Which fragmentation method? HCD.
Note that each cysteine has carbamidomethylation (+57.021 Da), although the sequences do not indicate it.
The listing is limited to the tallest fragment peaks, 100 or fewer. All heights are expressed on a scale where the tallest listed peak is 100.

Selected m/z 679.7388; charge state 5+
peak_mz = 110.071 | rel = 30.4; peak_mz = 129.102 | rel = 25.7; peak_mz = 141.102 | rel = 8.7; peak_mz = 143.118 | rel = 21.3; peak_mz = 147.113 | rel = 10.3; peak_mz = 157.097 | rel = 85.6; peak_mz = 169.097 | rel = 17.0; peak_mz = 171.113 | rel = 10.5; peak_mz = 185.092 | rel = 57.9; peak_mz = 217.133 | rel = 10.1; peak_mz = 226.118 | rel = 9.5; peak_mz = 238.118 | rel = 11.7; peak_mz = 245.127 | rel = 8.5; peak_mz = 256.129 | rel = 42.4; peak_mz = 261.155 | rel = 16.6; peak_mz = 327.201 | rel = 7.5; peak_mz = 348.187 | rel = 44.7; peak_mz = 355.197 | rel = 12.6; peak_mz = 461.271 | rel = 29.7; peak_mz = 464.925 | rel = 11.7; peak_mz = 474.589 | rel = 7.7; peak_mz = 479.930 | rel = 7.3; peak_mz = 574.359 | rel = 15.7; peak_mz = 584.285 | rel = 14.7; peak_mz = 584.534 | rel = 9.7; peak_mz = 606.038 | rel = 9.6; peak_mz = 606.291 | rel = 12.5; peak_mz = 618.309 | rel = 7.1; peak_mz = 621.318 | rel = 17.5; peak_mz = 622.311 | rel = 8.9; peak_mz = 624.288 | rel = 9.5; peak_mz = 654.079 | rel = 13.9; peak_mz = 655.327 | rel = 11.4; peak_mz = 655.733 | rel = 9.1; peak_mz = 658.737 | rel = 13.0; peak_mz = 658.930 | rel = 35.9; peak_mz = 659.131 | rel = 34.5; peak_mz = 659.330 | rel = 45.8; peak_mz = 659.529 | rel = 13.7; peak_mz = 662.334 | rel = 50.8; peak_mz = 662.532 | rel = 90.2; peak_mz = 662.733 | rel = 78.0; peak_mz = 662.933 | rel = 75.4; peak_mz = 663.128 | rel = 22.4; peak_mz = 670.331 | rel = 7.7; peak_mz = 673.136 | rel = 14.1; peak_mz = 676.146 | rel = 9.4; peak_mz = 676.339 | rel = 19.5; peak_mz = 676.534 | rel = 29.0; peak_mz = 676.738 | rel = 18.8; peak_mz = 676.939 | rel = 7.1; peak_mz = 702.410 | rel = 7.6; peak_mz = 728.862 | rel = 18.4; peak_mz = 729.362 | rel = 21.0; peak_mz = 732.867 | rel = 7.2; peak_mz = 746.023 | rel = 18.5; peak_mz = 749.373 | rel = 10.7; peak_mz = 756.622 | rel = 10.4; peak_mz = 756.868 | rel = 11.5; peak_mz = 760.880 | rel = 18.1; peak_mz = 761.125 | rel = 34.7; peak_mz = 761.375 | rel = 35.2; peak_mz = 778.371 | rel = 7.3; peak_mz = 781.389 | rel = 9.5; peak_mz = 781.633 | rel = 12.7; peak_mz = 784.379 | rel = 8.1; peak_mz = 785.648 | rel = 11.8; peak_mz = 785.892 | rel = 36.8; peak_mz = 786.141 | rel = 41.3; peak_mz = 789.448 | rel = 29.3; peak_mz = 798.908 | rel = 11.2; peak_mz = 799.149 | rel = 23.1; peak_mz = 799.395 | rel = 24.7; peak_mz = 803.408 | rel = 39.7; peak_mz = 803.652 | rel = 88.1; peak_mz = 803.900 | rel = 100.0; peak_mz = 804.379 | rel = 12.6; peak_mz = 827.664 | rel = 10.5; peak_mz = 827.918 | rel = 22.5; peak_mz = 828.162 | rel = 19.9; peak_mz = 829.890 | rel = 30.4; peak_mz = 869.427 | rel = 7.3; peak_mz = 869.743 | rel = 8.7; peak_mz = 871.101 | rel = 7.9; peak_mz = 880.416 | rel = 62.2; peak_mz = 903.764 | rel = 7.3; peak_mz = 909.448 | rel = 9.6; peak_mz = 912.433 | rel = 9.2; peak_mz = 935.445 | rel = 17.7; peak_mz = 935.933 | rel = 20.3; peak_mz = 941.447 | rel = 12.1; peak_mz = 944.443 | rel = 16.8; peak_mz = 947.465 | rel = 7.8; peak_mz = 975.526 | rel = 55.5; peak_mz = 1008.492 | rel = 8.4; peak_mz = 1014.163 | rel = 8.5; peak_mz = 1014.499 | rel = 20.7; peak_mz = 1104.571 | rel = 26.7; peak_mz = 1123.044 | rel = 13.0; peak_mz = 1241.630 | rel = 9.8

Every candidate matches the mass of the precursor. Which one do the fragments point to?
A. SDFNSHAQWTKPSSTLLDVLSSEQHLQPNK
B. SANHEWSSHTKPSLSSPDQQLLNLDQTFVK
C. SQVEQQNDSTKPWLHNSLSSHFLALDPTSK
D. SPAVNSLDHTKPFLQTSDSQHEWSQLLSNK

D: SPAVNSLDHTKPFLQTSDSQHEWSQLLSNK. Tally of matched b and y ions: 4 for A, 1 for B, 2 for C and 23 for D.

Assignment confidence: 99%
Explained peaks: y(1) +K = 147.113; y(2) +N = 261.155; y(3) +S = 348.187; y(4) +L = 461.271; y(5) +L = 574.359; y(6) +Q = 702.410; y(7) +S = 789.448; y(8) +W = 975.526; y(9) +E = 1104.571; y(10) +H = 1241.630; y(10)++ = 621.318; y(12)++ +SQ = 728.862; y(14)++ +SD = 829.890; y(15)++ +T = 880.416; y(16)++ +Q = 944.443; y(19)++ +PFL = 1123.044; y(22)+++ +HTK = 871.101; y(23)+++ +D = 909.448; y(26)+++ +NSL = 1014.163; y(29)^5 +PAV = 662.334; b(2) +SP = 185.092; b(3) +A = 256.129; b(4) +V = 355.197; b(8) = 784.379; y(1)-H2O = 129.102; y(16)-H2O++ = 935.445; y(16)-NH3++ = 935.933; b(3)-H2O = 238.118; a(2) = 157.097; a(4) = 327.201; precursor-NH3^5 = 676.339; Imm-H = 110.071; y(29)^5 13C = 662.532; y(29)^5 13C2 = 662.733; y(29)^5 13C3 = 662.933; precursor-NH3^5 13C = 676.534; precursor-NH3^5 13C2 = 676.738; precursor-NH3^5 13C3 = 676.939; y(12)++ 13C = 729.362; y(26)+++ 13C = 1014.499